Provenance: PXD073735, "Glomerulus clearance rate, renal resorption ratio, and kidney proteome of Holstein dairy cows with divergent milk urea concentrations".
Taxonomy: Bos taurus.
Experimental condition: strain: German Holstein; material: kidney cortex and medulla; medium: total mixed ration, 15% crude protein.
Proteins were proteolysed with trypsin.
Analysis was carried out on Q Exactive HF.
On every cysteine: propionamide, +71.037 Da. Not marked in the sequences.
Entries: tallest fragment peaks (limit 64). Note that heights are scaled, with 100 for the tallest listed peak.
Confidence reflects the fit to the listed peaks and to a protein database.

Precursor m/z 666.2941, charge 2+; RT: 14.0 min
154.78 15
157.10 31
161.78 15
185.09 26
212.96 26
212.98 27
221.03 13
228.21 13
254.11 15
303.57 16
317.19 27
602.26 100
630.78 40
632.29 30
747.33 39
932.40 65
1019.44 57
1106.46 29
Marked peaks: 317.19 (y3), 632.29 (y6), 747.33 (y7), 932.40 (y9), 1019.44 (y10), 1106.46 (y11), 602.26 (y12^2+), 630.78 (y13^2+), 157.10 (PS-28 internal), 185.09 (PS internal)
Call: AGPSSGQDAEDAAR (confidence 99%)
PTMs: none; Theoretical neutral mass: 1330.5749 Da; Backbone bonds with an ion: 8 of 13; Protein: Epiplakin 1 (EPPK1, A0A3Q1LMV9); Taxon: Bos taurus; Precursor neutral mass: 1330.574 Da